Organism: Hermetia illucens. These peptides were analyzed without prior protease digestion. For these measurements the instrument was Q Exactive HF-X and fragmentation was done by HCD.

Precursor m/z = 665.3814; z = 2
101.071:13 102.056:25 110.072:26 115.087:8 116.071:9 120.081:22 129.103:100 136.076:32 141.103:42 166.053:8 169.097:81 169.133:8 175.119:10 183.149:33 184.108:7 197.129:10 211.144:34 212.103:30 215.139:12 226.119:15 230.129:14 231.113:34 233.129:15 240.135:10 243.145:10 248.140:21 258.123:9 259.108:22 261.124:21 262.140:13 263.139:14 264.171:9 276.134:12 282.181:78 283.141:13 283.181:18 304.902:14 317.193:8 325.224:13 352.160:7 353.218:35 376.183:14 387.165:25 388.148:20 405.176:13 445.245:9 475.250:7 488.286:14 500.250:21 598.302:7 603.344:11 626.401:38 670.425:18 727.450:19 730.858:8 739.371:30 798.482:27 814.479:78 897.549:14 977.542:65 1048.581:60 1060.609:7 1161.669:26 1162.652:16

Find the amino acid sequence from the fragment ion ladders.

Precursor m/z 665.3814 at 2+ works out to 1328.748 Da neutral mass.

y fragments, read from the C-terminus, starting with one water and one proton (19.018):
y1 175.119: +156.101 = R
y3 317.193: +142.074 = a mass that would fit A + A
y(n) 626.401: +309.208 = an unresolved gap
y(n) 727.450: +101.049 = T
y(n) 814.479: +87.029 = S
y(n) 977.542: +163.063 = Y
y(n) 1048.581: +71.039 = A
y(n) 1161.669: +113.088 = L/I
Delta mass, final y ion to intact peptide (MH+): 168.09 = possibly A + P (order not shown)

Take a proton (1.007) as the start and read the b series from the N-terminus:
b2 169.097: +168.090 = possibly A + P (order not shown)
b3 282.181: +113.084 = L/I
b4 353.218: +71.037 = A

These steps get as far as (168.090 Da)LAYST(309.208 Da)(142.074 Da)R, leaving the gaps open. L is written for L/I.

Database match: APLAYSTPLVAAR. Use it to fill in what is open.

Gap 168.090 -> AP (168.090)
Gap 309.208 -> PLV (309.205)
Gap 142.074 -> AA (142.074)
Total: 1328.745 Da calculated, 1328.748 Da from the precursor.

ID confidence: high
Interpreted peaks: 136.076 imm Y | 141.103 a2 | 169.097 b2 | 175.119 y1 | 264.171 b3-H2O | 282.181 b3 | 317.193 y3 | 325.224 a4 | 353.218 b4 | 445.245 internal-PLAY | 626.401 y6 | 727.450 y7 | 814.479 y8 | 977.542 y9 | 1048.581 y10 | 1161.669 y11